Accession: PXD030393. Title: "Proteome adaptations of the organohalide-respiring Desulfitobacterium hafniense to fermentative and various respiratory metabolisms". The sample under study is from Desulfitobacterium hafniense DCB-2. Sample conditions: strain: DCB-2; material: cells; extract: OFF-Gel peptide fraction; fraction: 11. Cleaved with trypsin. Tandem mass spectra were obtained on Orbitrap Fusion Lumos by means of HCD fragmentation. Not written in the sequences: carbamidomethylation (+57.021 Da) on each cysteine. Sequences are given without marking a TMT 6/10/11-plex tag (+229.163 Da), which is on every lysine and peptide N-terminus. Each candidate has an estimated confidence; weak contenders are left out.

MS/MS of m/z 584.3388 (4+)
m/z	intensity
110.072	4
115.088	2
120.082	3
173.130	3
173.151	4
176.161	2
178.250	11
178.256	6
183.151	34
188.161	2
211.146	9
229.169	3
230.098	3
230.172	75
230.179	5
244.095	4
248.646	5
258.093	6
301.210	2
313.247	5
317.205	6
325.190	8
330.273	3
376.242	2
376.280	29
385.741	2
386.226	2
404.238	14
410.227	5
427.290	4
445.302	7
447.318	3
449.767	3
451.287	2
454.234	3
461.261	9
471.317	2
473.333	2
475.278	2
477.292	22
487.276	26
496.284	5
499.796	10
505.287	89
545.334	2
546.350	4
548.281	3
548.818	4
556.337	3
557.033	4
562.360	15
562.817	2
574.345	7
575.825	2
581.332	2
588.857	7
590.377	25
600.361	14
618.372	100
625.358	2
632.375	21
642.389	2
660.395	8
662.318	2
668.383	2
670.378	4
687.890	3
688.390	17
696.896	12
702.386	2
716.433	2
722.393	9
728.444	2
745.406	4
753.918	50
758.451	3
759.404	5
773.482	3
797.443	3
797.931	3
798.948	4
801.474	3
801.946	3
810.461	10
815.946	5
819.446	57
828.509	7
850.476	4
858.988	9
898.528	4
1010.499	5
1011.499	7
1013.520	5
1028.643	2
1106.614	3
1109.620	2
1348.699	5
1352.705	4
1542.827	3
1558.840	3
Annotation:
- 183.15: internal IP-CO
- 211.15: internal IP
- 230.10: internal PC-CO
- 230.17: whole tag
- 244.10: internal NE
- 258.09: internal PC
- 317.21: b1
- 325.19: internal PIN
- 376.24: a2
- 376.28: y1
- 386.23: b2-H2O
- 404.24: b2
- 410.23: y4++
- 427.29: internal SK-H2O
- 445.30: internal SK
- 454.23: internal PINE
- 477.29: a3
- 487.28: b3-H2O
- 505.29: b3
- 545.33: y2-NH3
- 556.34: internal ESK-H2O
- 562.36: y2
- 574.35: internal ESK
- 588.86: y5++
- 590.38: a4
- 600.36: b4-H2O
- 618.37: b4
- 632.38: y6++
- 687.89: y7-H2O++
- 688.39: y7-NH3++
- 696.90: y7++
- 702.39: internal SKPC
- 722.39: y3
- 745.41: y8-NH3++
- 753.92: y8++
- 758.45: b10++
- 801.95: y9-NH3++
- 810.46: y9++
- 819.45: y4
- 828.51: b6
- 850.48: y10-NH3++
- 858.99: y10++
- 898.53: internal PINESK
Sequence: SSTIPINESKPCWK - secure
Modified residues: only the fixed ones; Formula: C96[13C]12H175N22[15N]3O29S; Monoisotopic mass: 2333.3022 Da; Precursor mass error: +10.2 ppm; Share of listed intensity explained: 78%; Cleavages seen: 13 of 13; Taxon: Desulfitobacterium hafniense; Residues whose order the peaks leave open: none